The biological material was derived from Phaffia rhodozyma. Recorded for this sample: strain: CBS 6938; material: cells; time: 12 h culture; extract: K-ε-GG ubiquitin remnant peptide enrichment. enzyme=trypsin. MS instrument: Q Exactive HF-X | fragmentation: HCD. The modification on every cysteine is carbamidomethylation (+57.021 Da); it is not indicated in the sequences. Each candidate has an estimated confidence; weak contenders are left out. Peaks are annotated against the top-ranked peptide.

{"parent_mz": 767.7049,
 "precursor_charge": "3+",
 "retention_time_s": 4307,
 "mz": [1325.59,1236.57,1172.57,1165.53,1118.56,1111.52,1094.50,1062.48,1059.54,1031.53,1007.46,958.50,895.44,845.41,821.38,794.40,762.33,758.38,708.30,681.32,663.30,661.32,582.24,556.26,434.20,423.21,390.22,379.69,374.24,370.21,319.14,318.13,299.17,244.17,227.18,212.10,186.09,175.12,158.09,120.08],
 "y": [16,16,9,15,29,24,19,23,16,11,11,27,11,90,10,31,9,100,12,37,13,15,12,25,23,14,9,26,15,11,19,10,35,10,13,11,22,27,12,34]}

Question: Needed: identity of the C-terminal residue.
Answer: R = arginine.

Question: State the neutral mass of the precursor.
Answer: In daltons, 2300.093, from (m/z − 1.00728) × 3.

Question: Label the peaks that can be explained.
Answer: 158.09 y1-NH3, 175.12 y1, 186.09 int AN, 212.10 int PN, 318.13 int TTD, 379.69 y7^2+, 423.21 y8^2+, 434.20 y4, 556.26 b10^2+, 582.24 b5, 661.32 y6, 663.30 b6-H2O, 681.32 b6, 758.38 y7, 794.40 b7, 845.41 y8, 895.44 b8, 958.50 y9, 1059.54 y10, 1094.50 b10-NH3, 1111.52 b10, 1172.57 y11-H2O, 1325.59 b12-H2O

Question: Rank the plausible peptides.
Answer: VCANHVITTDMTLSPNIGSDR (0.99)

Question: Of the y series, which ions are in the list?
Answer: y1, y4, y6, y7, y8, y9 and y10.

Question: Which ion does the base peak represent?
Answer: It is y7 at m/z 758.38: the last 7 residues (PNIGSDR), charge 1+.